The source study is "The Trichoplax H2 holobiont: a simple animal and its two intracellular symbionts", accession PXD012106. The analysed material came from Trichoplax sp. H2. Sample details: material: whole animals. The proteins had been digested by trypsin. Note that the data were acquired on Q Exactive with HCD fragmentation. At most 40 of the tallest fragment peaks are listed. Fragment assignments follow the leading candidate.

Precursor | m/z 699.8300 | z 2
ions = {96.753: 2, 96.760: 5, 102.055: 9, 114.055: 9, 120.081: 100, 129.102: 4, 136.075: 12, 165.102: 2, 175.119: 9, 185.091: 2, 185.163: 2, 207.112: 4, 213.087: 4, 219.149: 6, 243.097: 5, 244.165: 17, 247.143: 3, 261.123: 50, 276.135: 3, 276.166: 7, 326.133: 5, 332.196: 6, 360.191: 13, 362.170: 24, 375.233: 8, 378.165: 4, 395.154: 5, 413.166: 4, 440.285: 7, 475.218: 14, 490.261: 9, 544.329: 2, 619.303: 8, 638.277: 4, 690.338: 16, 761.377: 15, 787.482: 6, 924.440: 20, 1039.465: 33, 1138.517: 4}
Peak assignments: y1 (175.119) | y2 (276.166) | y3 (375.233) | y4 (490.261) | y5 (619.303) | y6 (690.338) | y7 (761.377) | y8 (924.440) | y9 (1039.465) | b1 (114.055) | b2 (261.123) | b3 (360.191) | b4 (475.218) | b5 (638.277) | a3 (332.196) | int FV-CO (219.149) | int FV (247.143) | int FVD (362.170) | int VDY (378.165) | immonium E (102.055) | immonium F (120.081) | immonium Y (136.075)
Possible peptides: {"[Acetyl]-AFVDYAAEDVTR": "almost certain, 99%"}
PTMs: acetylation on the N-terminus | Formula: C62H91N15O22 | Monoisotopic mass: 1397.6463 Da | Explained intensity: 82% | Bond coverage: 11 of 11 | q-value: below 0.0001 | Protein match: TLC domain-containing protein (TRIADDRAFT_58575, B3S330) | Residues: 2-13